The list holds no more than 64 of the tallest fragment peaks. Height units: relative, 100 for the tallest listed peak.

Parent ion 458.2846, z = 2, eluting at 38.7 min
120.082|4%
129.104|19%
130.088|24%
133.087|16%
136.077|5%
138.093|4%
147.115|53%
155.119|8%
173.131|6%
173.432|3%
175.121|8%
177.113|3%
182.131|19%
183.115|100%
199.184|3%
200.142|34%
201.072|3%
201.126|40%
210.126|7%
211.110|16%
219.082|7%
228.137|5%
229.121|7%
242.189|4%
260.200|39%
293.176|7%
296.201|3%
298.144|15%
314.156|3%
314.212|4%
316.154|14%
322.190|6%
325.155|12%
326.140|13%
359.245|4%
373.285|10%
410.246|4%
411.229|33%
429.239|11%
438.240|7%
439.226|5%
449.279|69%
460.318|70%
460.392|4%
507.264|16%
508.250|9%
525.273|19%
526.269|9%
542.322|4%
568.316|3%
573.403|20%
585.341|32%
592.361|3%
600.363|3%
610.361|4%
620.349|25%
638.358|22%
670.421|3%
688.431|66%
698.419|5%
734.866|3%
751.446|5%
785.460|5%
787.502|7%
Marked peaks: y1 at 147.115 | y2 at 260.200 | y3 at 373.285 | y4 at 460.318 | y5 at 573.403 | y6 at 688.431 | y7 at 787.502 | b2 at 228.137 | y1-H2O at 129.104 | y1-NH3 at 130.088 | y2-H2O at 242.189 | y6-H2O at 670.421 | b2-H2O at 210.126 | b2-NH3 at 211.110 | b3-H2O at 325.155 | b3-NH3 at 326.140 | b4-H2O at 438.240 | b4-NH3 at 439.226 | b5-H2O at 525.273 | b6-H2O at 638.358 | b7-H2O at 751.446 | a2 at 200.142 | p-H2O^2 at 449.279 | IS-CO internal at 173.131 | IS-H2O internal at 183.115 | IS internal at 201.126 | DI internal at 229.121 | ISL-H2O internal at 296.201 | DIS-H2O internal at 298.144 | ISL internal at 314.212 | DIS internal at 316.154 | DISL internal at 429.239
Interpretation: QVDISLIK, 99%
Modifications: none
Calculated monoisotopic mass: 914.5437 Da
Mass error: +12.0 ppm
Neutral mass: 914.555 Da
Order taken from the database: none

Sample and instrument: Proteolysis was carried out with trypsin. Instrument = Orbitrap Fusion; fragmentation = HCD.